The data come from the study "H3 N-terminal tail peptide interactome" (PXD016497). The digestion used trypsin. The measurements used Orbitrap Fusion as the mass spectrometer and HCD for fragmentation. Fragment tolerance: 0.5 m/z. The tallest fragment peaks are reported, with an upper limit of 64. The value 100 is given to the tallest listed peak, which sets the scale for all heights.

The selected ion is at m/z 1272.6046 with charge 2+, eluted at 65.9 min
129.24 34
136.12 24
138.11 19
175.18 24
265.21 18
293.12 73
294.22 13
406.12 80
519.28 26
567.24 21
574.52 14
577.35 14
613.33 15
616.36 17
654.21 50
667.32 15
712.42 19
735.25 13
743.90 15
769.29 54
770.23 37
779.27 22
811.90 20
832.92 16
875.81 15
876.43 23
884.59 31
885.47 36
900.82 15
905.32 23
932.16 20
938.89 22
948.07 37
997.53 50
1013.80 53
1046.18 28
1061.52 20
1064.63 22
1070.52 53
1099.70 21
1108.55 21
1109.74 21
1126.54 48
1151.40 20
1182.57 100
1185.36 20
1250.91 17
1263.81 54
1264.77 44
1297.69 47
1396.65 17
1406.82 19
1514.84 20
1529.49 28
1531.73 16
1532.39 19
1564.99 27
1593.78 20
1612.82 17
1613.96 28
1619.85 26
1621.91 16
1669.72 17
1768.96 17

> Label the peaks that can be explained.
1182.57 y11+
406.12 b3+
293.12 b2+
1263.81 prec-H2O++
769.29 y7+
1013.80 y19++
654.21 y6+
997.53 y9+
1126.54 y21++
1297.69 y12+
884.59 y8+
519.28 b4+
175.18 y1+
1108.55 y10-NH3+
567.24 y5+
265.21 a2+
1612.82 y15+
1669.72 y16+
616.36 b5-NH3+
1396.65 y13+

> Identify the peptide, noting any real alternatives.
YEIINQNGCLVDGKLDDSSSAFR
P(correct): 0.99

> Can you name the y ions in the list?
y1, y5, y6, y7, y8, y9, y11, y12, y13, y15, y16, y19 and y21.

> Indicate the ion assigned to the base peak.
m/z 1182.57 represents y11+, namely the last 11 residues (GKLDDSSSAFR), charge 1+.